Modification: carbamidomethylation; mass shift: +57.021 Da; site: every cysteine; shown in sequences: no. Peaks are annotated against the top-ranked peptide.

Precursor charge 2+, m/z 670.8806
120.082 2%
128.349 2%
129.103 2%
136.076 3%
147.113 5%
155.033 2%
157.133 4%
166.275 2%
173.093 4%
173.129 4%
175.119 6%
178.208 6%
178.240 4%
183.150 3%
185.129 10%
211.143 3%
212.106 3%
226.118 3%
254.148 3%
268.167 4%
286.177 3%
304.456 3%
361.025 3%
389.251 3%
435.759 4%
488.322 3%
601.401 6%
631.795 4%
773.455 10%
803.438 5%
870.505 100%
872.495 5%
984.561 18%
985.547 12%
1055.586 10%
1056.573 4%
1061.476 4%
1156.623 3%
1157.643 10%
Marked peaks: 175.119 y(1); 389.251 y(3); 488.322 y(4); 601.401 y(5); 773.455 y(7); 870.505 y(8); 435.759 y(8)++; 984.561 y(9); 1055.586 y(10); 1156.623 y(11); 185.129 b(2); 286.177 b(3); 268.167 b(3)-H2O; 157.133 a(2); 173.093 int. AT
Interpretation: IATANPGDIVTLR
Confidence: firm, 99%
Modifications: none
Elemental formula: C58H101N17O19
Error: +0.5 ppm
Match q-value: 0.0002
From protein: Uncharacterized protein LOC113494126 isoform X1 (LOC113494126, A0A7E5VIJ3)
Position in protein: 1423-1435
Protein's organism: Trichoplusia ni
Neutral mass: 1339.747 Da
Residues the ladder does not order: I1-A2, G7-D8, T11-L12

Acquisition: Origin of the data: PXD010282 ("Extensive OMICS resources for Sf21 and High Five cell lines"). Species in the dataset: Spodoptera frugiperda and Trichoplusia ni. Enzymatic digestion was performed using trypsin. Fragment m/z values are singly charged equivalents where a charge could be assigned, and as recorded otherwise.